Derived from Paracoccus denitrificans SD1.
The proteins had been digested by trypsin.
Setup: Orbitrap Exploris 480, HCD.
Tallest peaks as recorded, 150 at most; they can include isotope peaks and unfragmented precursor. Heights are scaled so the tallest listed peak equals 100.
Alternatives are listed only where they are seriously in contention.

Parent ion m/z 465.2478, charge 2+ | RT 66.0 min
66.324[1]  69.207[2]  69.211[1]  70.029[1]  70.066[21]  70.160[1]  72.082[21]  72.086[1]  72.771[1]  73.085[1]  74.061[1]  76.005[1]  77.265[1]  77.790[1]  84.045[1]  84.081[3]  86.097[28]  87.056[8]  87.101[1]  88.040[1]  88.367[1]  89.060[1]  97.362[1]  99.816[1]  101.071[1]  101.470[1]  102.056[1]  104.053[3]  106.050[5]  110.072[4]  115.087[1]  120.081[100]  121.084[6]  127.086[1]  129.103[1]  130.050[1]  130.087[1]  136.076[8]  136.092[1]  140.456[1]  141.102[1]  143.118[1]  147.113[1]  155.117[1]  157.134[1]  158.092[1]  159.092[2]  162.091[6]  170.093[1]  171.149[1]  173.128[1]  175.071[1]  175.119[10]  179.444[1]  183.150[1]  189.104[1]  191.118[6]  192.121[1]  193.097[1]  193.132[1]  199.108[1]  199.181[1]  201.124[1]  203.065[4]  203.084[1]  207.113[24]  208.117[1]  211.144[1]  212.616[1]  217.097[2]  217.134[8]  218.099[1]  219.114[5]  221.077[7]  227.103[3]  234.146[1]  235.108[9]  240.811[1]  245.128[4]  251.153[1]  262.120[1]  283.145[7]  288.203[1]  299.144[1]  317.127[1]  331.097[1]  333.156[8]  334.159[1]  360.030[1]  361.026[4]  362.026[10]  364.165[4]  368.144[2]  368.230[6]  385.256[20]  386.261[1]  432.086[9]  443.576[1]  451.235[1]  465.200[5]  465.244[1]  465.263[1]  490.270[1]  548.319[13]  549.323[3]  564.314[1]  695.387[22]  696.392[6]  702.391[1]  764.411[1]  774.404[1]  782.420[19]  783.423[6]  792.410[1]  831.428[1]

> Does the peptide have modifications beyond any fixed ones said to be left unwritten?
No, none.

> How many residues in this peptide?
The peptide has 7 residues.

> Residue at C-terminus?
Arginine, symbol R.

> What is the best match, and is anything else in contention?
FSFYPIR (prob. 0.99)

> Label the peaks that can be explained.
  175.12 y1 +R
  288.20 y2 +I
  385.26 y3 +P
  548.32 y4 +Y
  695.39 y5 +F
  782.42 y6 +S
  235.11 b2 +FS
  158.09 y1-NH3
  368.23 y3-NH3
  764.41 y6-H2O
  217.10 b2-H2O
  364.17 b3-H2O
  207.11 a2
  465.24 parent++
  183.15 int(PI-CO)
  211.14 int(PI)
  70.07 Imm-P
  86.10 Imm-L/I
  120.08 Imm-F
  136.08 Imm-Y
  87.10 Imm-L/I isotope
  121.08 Imm-F isotope
  208.12 a2 isotope
  218.10 b2-H2O isotope
  386.26 y3 isotope
  549.32 y4 isotope
  696.39 y5 isotope
  783.42 y6 isotope

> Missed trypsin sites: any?
No missed cleavages.

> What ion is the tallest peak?
What appears at m/z 120.081 is Imm-F, namely the immonium ion of phenylalanine.

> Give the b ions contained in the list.
b2.

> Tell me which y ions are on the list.
y1, y2, y3, y4, y5 and y6.